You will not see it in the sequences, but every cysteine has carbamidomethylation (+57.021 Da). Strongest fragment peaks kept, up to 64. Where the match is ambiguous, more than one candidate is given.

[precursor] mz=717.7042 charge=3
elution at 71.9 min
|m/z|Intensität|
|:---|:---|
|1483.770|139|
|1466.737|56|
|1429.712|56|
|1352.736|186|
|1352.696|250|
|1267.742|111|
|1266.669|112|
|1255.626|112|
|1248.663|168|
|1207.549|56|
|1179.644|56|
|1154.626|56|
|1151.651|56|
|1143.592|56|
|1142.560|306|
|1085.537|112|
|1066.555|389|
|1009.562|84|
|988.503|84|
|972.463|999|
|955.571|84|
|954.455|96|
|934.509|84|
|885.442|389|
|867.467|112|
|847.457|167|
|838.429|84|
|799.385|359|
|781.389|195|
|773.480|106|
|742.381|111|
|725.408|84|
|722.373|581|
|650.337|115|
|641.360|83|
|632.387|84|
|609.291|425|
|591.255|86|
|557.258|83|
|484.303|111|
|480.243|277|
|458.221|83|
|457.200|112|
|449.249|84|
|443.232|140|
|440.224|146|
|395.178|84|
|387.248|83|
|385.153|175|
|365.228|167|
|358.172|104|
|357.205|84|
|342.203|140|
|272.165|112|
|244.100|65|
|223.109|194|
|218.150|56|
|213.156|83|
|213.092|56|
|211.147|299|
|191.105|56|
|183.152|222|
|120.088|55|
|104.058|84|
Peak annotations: 218.15 y2 +AK; 480.24 y4 +DF; 609.29 y5 +E; 722.37 y6 +I; 885.44 y7 +Y; 972.46 y8 +S; 1085.54 y9 +I; 1142.56 y10 +G; 1352.70 y12 +PL; 1483.77 y13 +M; 742.38 y13(2+); 847.46 y15(2+) +PI; 458.22 b5; 1066.56 b11; 1179.64 b12 +I; 1266.67 b13 +S; 1429.71 b14 +Y; 954.46 y8-18; 1466.74 y13-17; 838.43 y15-18(2+); 781.39 b8-18; 1248.66 b13-18; 1151.65 a12; 443.23 int(TPIM)
Candidate: GIGETPIMPLGISYIEDFAK (prob. 99%)
Modified residues: none; Elemental formula: C99H155N21O30S; Monoisotopic mass: 2150.0969 Da; Explained intensity: 54%; Bonds covered: 11 of 19; Neutral mass: 2150.091 Da; Stretches of unproven order: G1-T5, P6-I7, P9-L10, D17-F18, A19-K20

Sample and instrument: The proteins had been digested by trypsin.